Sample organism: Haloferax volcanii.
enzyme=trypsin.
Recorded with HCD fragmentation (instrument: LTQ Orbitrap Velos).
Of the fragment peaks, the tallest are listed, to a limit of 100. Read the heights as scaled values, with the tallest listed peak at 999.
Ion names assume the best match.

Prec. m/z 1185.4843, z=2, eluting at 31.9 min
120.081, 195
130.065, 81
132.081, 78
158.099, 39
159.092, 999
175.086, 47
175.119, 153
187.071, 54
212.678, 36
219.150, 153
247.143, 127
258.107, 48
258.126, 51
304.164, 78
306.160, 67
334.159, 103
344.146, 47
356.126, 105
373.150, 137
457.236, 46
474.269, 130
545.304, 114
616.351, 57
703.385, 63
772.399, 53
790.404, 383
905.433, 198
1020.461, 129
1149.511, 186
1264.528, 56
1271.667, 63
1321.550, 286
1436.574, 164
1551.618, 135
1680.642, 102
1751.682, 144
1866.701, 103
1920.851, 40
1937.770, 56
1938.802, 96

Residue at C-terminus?
Arginine, i.e. R.

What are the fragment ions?
ion	m/z
Imm-F	120.081
Imm-W	159.092
y1+	175.119
int AD	187.071
a2+	219.150
b2+	247.143
int ADA	258.107
y2+	304.164
int WAD	373.150
y4-NH3+	457.236
y4+	474.269
y5+	545.304
y6+	616.351
y7+	703.385
y8-H2O+	772.399
y8+	790.404
y9+	905.433
y10+	1020.461
y11+	1149.511
y12+	1264.528
y13+	1321.550
y14+	1436.574
y15+	1551.618
y16+	1680.642
y17+	1751.682
y18+	1866.701
y19+	1937.770

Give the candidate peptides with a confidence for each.
1) VFWADAEDDGDEDDSSAAGIER, 0.99

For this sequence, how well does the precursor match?
m/z (calc) = 1185.4857; error = -1.1 ppm.

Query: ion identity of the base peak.
That peak, m/z 159.092, is Imm-W: the immonium ion of tryptophan.

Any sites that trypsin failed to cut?
It has none.

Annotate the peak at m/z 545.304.
At m/z 545.304: y5+, corresponding to the last 5 residues (AGIER), charge 1+.